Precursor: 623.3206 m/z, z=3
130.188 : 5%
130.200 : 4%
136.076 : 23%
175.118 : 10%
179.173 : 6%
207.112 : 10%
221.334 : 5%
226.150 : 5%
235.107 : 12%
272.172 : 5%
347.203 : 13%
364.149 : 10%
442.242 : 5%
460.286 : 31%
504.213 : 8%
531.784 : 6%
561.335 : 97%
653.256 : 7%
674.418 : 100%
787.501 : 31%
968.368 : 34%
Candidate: YAEMSAAEDLILTITAR (almost certain, 99%)
Chemical formula: C81H134N20O28S; Calculated mass: 1866.9397 Da; Precursor mass error: +0.1 ppm; Explained intensity: 89%; Backbone bonds with an ion: 10 of 16; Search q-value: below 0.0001; Species: Paracoccus denitrificans; Neutral mass: 1866.940 Da
Fragment annotation:
136.076 immonium Y
175.118 y(1)
207.112 a(2)
235.107 b(2)
347.203 y(3)
364.149 b(3)
460.286 y(4)
561.335 y(5)
653.256 b(6)
674.418 y(6)
787.501 y(7)
968.368 b(9)

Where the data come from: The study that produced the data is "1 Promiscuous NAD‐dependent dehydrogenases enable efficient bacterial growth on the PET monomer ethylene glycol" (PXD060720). Sample species: Paracoccus denitrificans SD1. The study asks which enzymes let Paracoccus denitrificans grow on the PET monomer ethylene glycol. Label-free whole-cell proteomics compared cells grown on ethylene glycol with cells grown on glyoxylate, and also profiled laboratory-evolved strains grown on ethylene glycol. Conditions of this sample: material: cells. Enzyme: trypsin. Precursors were fragmented using HCD; instrument: Orbitrap Exploris 480.